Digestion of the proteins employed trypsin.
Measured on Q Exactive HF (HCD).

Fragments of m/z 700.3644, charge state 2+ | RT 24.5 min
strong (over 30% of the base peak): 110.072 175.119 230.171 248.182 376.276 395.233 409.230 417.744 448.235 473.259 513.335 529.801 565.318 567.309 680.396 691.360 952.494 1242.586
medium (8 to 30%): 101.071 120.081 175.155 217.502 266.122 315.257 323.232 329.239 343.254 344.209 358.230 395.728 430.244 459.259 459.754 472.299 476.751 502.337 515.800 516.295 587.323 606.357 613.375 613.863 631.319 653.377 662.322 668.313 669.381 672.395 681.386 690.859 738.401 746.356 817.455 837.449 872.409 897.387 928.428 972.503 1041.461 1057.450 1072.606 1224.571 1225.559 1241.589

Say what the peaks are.
175.12,y(1)
448.24,y(3)
662.32,y(5)
928.43,y(7)
343.25,b(1)
472.30,b(2)
738.40,b(4)
952.49,b(6)
476.75,b(6)^2
315.26,a(1)
691.36,precursor-H2O^2
110.07,imm(H)
230.17,intact tag

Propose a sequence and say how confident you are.
[+229.1629]-LEHEVDLC[+57.0215]R
Est. probability: 95%

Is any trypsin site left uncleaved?
No, none.

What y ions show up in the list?
y1, y3, y5 and y7.